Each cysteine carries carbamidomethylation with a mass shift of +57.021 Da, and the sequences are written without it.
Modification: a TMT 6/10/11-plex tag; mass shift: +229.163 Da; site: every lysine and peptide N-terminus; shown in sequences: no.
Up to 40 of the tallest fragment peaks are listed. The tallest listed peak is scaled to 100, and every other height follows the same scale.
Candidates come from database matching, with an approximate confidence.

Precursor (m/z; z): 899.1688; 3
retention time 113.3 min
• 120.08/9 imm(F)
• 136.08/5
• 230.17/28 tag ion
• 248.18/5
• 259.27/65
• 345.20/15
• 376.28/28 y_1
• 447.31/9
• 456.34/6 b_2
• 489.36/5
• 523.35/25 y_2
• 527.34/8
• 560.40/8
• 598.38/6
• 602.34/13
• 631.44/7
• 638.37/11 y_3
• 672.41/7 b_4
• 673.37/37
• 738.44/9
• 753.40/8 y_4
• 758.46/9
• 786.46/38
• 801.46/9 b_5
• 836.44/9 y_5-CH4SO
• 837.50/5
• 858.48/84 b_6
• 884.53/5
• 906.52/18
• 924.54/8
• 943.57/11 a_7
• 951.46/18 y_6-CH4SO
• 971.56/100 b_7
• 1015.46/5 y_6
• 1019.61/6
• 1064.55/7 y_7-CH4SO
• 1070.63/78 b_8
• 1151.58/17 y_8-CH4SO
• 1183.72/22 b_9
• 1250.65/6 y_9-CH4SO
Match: ILSEEGLVIVVVSIDM[+15.9949]DDFK [very strong, 99%]
Molecular formula: C116[13C]8H205N23[15N]2O38S
Mass error: +1.4 ppm
Bond coverage: 12 of 19
Protein's organism: Bacillus subtilis
Measured neutral mass: 2694.485 Da
Residues whose order the peaks leave open: I1-L2, S3-E4, V10-I14, D15-M16

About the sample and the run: Sample from Bacillus subtilis PY79. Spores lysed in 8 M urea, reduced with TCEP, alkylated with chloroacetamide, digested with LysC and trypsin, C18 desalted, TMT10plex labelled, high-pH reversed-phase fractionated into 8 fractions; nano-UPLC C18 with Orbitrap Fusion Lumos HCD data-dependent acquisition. Sample details: strain: PY79; material: mature spores; extract: high pH reversed-phase peptide fraction; fraction: 4. Peptides were produced with trypsin as the protease.